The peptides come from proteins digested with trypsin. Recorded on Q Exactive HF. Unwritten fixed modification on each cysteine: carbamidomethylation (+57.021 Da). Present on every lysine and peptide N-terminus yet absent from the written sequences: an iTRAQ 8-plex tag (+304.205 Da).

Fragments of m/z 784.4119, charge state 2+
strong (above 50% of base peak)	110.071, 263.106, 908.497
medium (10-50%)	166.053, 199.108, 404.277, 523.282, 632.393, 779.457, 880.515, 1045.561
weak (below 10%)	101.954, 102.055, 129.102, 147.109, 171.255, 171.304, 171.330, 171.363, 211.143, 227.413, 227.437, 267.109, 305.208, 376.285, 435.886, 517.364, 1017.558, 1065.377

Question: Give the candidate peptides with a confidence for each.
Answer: VLDFEHFLPM(+15.99)
Estimated confidence: 95%
Lower-ranked matches: VLDFEHFLP(+15.99)M (5%)

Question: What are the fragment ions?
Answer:
  102.055 E immonium
  110.071 H immonium
  166.053 y(1)
  199.108 y(2)-CH4SO
  211.143 int(LP)
  263.106 y(2)
  267.109 int(EH)
  376.285 a(1)
  404.277 b(1)
  517.364 b(2)
  523.282 b(6)(2+)
  632.393 b(3)
  779.457 b(4)
  908.497 b(5)
  1017.558 a(6)
  1045.561 b(6)